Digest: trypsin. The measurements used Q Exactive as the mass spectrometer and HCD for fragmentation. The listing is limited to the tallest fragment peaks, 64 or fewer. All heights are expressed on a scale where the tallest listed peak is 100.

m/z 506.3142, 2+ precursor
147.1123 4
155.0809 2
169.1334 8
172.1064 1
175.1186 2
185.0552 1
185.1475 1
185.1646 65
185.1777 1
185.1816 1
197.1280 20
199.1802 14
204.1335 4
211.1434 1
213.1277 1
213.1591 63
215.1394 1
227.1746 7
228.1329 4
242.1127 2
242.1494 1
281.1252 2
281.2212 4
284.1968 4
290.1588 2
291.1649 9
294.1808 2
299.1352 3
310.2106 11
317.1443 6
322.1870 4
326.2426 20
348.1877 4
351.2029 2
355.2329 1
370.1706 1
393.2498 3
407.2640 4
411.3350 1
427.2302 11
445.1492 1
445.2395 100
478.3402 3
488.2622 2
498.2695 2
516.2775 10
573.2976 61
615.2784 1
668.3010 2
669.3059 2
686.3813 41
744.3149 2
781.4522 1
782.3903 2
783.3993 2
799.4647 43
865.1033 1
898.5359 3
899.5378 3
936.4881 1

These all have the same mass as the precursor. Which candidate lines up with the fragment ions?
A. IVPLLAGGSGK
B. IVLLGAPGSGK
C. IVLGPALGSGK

B, IVLLGAPGSGK. b and y ion matches: 8 for A, 12 for B and 9 for C.

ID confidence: very high
Marked peaks: y1 147.1123, y2 204.1335, y3 291.1649, y4 348.1877, y5 445.2395, y6 516.2775, y7 573.2976, y8 686.3813, y9 799.4647, y10 898.5359, b2 213.1591, b3 326.2426, y5-H2O 427.2302, y6-H2O 498.2695, y9-H2O 781.4522, b5-H2O 478.3402, a2 185.1646, internal-PG 155.0809, internal-LL-CO 199.1802, internal-LL 227.1746, internal-PGS 242.1127, internal-LGA 242.1494, internal-LLG 284.1968, internal-PGSG 299.1352, internal-LLGA 355.2329